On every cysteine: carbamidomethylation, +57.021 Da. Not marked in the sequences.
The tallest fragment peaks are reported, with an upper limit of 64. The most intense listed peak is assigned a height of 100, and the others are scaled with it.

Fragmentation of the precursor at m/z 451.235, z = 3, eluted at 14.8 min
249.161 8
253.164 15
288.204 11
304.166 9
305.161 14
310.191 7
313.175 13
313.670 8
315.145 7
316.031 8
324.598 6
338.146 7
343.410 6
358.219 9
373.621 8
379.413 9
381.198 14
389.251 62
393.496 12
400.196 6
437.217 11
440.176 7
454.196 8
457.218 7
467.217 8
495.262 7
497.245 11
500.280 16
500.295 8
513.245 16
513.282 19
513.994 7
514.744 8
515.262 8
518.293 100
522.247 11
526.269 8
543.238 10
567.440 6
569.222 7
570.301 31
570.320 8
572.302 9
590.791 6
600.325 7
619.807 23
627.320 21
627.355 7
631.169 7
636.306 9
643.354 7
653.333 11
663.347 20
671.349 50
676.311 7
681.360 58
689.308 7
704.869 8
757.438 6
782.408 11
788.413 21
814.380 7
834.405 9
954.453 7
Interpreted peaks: 253.164 -> b2-NH3; 288.204 -> y2; 389.251 -> y3; 400.196 -> internal REN; 457.218 -> internal RENG; 495.262 -> b4-H2O; 500.280 -> y4-H2O; 513.282 -> b4; 518.293 -> y4; 570.301 -> b5; 619.807 -> y10++; 643.354 -> a6; 653.333 -> b6-H2O; 663.347 -> y5-H2O; 671.349 -> b6; 681.360 -> y5; 782.408 -> y6; 834.405 -> b7
Call: IRENGTYETIR
Estimated confidence: 99%
Share of listed intensity explained: 53%
Bonds covered: 7 of 10
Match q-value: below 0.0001
Species: Brucella abortus
Observed mass: 1350.683 Da

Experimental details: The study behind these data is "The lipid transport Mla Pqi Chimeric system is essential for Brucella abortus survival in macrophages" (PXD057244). Sample origin: Brucella abortus. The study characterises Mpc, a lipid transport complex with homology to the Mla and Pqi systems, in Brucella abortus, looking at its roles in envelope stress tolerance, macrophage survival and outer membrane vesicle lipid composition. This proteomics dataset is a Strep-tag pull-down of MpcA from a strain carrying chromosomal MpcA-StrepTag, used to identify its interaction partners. Experimental condition: material: cell lysate; extract: Strep-tag affinity pull-down of MpcA (MagStrep XT beads). The proteins had been digested by trypsin. The measurements were made on timsTOF Pro.